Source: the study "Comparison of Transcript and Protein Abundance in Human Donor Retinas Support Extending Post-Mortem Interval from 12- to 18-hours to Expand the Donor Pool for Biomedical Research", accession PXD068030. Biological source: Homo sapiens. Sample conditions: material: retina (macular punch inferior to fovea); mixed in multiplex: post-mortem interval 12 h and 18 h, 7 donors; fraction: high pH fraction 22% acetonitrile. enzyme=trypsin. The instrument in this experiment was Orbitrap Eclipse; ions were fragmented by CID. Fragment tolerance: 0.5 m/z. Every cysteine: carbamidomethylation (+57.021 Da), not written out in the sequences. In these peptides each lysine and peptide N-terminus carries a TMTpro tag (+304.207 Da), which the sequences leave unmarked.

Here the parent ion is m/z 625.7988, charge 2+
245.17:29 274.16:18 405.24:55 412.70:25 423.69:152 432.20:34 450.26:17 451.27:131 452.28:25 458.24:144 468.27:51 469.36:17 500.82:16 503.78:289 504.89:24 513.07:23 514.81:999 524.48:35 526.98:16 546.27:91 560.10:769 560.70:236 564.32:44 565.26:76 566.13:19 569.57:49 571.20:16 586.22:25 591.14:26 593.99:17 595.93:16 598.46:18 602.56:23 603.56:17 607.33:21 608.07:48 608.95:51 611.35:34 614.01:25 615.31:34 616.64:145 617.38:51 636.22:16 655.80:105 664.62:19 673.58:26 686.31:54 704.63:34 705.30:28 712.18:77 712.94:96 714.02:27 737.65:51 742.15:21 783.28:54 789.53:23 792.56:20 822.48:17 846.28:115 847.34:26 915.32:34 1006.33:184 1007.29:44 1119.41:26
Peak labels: y2 = 245.17, y3 = 405.24, b1 = 468.27, b1 iso1 = 469.36, y4 = 565.26, y4 iso1 = 566.13, b2 = 615.31, p-H2O(2+) = 616.64, b3 = 686.31, y6 = 783.28, b4 = 846.28, b4 iso1 = 847.34, b5 = 1006.33, b5 iso1 = 1007.29, b6 = 1119.41
Best hit: YM[Oxidation]ACCLL (highly likely, 90%)
Elemental formula: C47[13C]7H88N10[15N]2O15S3; Calculated monoisotopic mass: 1249.5830 Da; Error: +0.1 ppm; Backbone bonds with an ion: 6 of 6; Measured neutral mass: 1249.583 Da